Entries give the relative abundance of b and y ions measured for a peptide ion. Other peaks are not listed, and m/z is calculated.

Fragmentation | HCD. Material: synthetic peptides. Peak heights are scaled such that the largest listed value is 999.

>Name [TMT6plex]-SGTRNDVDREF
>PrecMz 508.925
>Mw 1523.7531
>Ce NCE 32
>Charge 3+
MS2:
"430.725","999" "b6++"; "537.773","719" "b8++"; "665.325","529" "y5"; "451.230","360" "y3"; "566.257","300" "y4"
"316.190","230" "b4++"; "166.086","190" "y1"; "475.271","150" "b3"; "894.395","150" "y7"; "480.259","140" "b7++"
"780.352","130" "y6"; "373.211","100" "b5++"; "374.224","80" "b2"; "317.202","40" "b1"; "604.786","20" "y10++"

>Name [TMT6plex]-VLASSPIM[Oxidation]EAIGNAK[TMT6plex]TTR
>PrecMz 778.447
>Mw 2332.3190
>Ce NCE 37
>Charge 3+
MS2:
"687.424","999" "b5"; "329.239","989" "b1"; "175.119","879" "y1"; "442.323","519" "b2"; "976.574","460" "y7"
"580.851","420" "y9++"; "513.360","370" "b3"; "600.392","370" "b4"; "775.432","330" "y12++"; "897.561","310" "b7"
"1089.658","280" "y8"; "545.333","170" "y8++"; "645.372","150" "y10++"; "488.790","140" "y7++"; "1160.695","140" "y9"
"1289.737","110" "y10"; "377.214","100" "y3"; "823.958","80" "y13++"; "403.258","70" "y5++"; "805.509","70" "y5"
"276.167","60" "y2"; "734.472","60" "y4"; "919.552","60" "y6"; "946.509","60" "y16++"; "1003.051","60" "y17++"
"460.280","50" "y6++"; "718.890","40" "y11++"; "910.991","30" "y15++"

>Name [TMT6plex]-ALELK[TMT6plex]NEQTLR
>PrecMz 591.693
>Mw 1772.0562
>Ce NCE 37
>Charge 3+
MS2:
"175.119","999" "y1"; "628.884","450" "b7++"; "543.334","440" "b3"; "301.207","410" "b1"; "507.342","360" "b5++"
"692.914","350" "b8++"; "799.980","290" "b10++"; "615.872","280" "y8++"; "517.309","270" "y4"; "564.363","270" "b6++"
"414.291","240" "b2"; "743.438","230" "b9++"; "736.935","170" "y10++"; "288.203","110" "y2"; "656.418","110" "b4"
"680.393","110" "y9++"; "760.395","110" "y6"; "389.251","70" "y3"; "559.330","70" "y7++"; "646.352","60" "y5"
"1117.653","30" "y7"; "1230.737","30" "y8"; "1359.779","10" "y9"

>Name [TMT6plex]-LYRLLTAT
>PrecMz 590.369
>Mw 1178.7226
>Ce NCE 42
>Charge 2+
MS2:
"343.254","999" "b1"; "506.318","799" "b2"; "495.321","599" "b6++"; "120.066","480" "y1"; "837.483","480" "y7"
"191.103","360" "y2"; "444.797","320" "b5++"; "530.839","280" "b7++"; "775.503","200" "b4"; "888.587","200" "b5"
"388.255","160" "b4++"; "662.419","160" "b3"; "674.420","160" "y6"; "989.635","160" "b6"

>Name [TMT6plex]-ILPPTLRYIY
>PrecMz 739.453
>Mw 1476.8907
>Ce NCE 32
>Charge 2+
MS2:
"1022.567","999" "y8"; "456.338","589" "b2"; "343.254","470" "b1"; "1135.651","450" "y9"; "510.842","190" "b7++"
"648.916","160" "b9++"; "592.374","90" "b8++"; "925.514","90" "y7"; "751.492","80" "b5"; "511.787","30" "y8++"
"864.576","30" "b6"; "295.165","20" "y2"; "553.391","20" "b3"; "614.330","20" "y4"; "727.414","20" "y5"
"182.081","10" "y1"; "463.261","10" "y7++"

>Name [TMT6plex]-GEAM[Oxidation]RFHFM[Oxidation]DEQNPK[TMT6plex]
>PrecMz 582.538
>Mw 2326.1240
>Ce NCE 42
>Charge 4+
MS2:
"473.328","999" "y2"; "376.276","599" "y1"; "237.168","290" "y2++"; "537.771","270" "b7++"; "416.234","70" "b2"
"587.371","70" "y3"; "395.708","50" "b5++"; "495.227","50" "b10+++"; "611.305","40" "b8++"; "358.850","30" "b7+++"
"469.242","30" "b6++"; "487.271","30" "b3"; "287.192","20" "b1"; "407.873","20" "b8+++"; "456.885","20" "b9+++"
"742.337","20" "b10++"

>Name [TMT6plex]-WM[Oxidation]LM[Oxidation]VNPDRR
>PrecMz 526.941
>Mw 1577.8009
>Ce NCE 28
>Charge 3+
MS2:
"166.114","999" "y2++"; "175.119","54" "y1"; "272.154","27" "y4++"